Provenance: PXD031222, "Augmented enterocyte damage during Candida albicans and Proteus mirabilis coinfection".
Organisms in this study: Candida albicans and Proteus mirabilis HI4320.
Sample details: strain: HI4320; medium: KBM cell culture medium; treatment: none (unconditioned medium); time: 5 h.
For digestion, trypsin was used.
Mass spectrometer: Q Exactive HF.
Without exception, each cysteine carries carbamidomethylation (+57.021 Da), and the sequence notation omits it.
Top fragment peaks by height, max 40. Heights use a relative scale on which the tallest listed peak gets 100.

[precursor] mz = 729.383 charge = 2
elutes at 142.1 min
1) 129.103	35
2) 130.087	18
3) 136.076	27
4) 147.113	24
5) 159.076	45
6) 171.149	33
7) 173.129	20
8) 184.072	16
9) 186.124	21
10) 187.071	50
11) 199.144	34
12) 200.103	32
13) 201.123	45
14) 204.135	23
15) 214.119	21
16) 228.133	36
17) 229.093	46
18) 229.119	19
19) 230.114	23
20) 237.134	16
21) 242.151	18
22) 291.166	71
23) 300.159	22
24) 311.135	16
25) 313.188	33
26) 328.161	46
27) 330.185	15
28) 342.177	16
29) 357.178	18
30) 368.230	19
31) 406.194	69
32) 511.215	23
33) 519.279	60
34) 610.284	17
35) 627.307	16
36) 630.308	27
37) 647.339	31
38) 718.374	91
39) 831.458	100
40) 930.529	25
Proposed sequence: DAINNVIAQLDSGK - 99%
Mods: none
Chemical formula: C61H104N18O23
Share of listed intensity explained: 83%
Cleavages seen: 11 of 13
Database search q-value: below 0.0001
From protein: 2,3,4,5-tetrahydropyridine-2,6-dicarboxylate N-succinyltransferase (dapD, B4F2D6)
Location: 29-42
Protein's organism: Proteus mirabilis
Stretches of unproven order: D1-A2
Assignments: {"y1-H2O": 129.103, "y1-NH3": 130.087, "y1": 147.113, "a2": 159.076, "y2-H2O": 186.124, "b2": 187.071, "internal-AQ": 200.103, "internal-LD-CO": 201.123, "y2": 204.135, "internal-NV": 214.119, "internal-IN": 228.133, "internal-NN": 229.093, "internal-LD": 229.119, "internal-QL": 242.151, "y3": 291.166, "b3": 300.159, "internal-IAQ": 313.188, "internal-NNV": 328.161, "internal-INN": 342.177, "internal-QLD": 357.178, "y4": 406.194, "b5-NH3": 511.215, "y5": 519.279, "b6-NH3": 610.284, "b6": 627.307, "y6-NH3": 630.308, "y6": 647.339, "y7": 718.374, "y8": 831.458, "y9": 930.529}